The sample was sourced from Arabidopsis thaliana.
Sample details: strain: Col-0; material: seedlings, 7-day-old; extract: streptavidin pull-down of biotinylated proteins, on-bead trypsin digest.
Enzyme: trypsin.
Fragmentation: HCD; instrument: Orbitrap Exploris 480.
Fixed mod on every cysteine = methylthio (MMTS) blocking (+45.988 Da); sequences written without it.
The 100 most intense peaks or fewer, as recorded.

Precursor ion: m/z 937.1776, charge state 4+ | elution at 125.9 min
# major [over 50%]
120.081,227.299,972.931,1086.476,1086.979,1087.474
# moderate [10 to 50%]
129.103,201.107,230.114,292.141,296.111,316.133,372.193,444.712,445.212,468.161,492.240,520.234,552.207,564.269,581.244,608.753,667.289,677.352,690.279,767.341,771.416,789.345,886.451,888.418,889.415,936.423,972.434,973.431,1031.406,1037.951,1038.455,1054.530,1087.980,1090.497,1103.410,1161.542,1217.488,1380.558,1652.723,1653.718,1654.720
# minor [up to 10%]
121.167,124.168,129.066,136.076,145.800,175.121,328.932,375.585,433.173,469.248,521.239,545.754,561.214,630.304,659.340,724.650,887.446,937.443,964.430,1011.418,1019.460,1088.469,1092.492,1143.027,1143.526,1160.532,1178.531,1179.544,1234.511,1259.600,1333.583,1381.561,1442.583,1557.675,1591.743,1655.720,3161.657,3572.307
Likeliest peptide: [Gln->pyro-Glu]-QIFPAM[Oxidation]ETSGVVMAIPMPGHPISSQEEDSVLGDCK (confidence 90%)
Molecular formula: C160H253N39O54S5; Precursor mass error: -1.1 ppm; Intensity explained: 54%; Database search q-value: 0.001; Neutral mass: 3744.681 Da
Fragment ions: 1086.476 = y20++, 1086.979 = y20++ isotope, 1087.474 = y20++ 2nd isotope, 972.931 = y18++ isotope, 120.081 = immonium F, 972.434 = y18++, 973.431 = y18++ 2nd isotope, 520.234 = internal-PMPGH, 1653.718 = y15 isotope, 1652.723 = y15, 1087.980 = y20++ 3rd isotope, 292.141 = internal-PGH, 296.111 = y2, 316.133 = internal-PAM[Oxidation], 581.244 = y5, 468.161 = y4, 1654.720 = y15 2nd isotope, 1038.455 = y19++ isotope, 129.103 = y1-H2O, 767.341 = y7, 372.193 = b3, 1037.951 = y19++, 433.173 = y8-NH3++, 1143.526 = y21++ isotope, 1259.600 = b12, 1178.531 = y22++, 1160.532 = b11, 469.248 = b4, 1442.583 = y13, 1655.720 = y15 3rd isotope, 1143.027 = y21++, 724.650 = y20+++, 521.239 = internal-PMPGH isotope, 1011.418 = y9